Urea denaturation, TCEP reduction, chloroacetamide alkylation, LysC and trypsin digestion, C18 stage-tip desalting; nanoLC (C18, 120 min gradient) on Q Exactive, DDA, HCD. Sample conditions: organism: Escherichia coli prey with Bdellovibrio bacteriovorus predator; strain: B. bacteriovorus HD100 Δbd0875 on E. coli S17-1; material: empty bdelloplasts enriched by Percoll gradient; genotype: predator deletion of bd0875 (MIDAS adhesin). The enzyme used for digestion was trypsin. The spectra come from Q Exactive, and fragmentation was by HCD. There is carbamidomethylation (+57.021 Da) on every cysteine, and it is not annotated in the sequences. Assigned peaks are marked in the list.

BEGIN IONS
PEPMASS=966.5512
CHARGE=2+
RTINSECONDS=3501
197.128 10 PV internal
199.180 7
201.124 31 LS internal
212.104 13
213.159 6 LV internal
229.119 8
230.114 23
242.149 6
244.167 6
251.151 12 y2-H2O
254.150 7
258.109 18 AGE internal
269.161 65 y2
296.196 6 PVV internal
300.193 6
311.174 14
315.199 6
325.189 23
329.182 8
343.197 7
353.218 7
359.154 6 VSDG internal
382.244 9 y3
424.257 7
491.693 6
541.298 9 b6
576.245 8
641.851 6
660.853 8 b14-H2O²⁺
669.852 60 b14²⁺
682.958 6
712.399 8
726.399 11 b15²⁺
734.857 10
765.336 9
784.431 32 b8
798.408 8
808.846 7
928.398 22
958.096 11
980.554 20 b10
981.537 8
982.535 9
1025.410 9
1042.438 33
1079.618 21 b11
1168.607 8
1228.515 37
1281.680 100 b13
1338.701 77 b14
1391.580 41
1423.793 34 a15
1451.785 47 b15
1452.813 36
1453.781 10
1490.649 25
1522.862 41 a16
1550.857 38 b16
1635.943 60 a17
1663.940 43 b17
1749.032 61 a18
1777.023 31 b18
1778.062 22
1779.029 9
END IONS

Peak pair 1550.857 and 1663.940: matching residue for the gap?
Subtraction gives 113.083, which matches the residue mass of leucine or isoleucine (L/I) (113.084).

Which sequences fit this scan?
VAGEALSRPVVSDGLVLIH 99%

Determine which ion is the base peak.
m/z 1281.680 is identified as b13, representing the first 13 residues (VAGEALSRPVVSD), charge 1+.

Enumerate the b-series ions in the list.
b6, b8, b10, b11, b13, b14, b15, b16, b17 and b18.

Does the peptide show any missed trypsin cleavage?
No site was missed.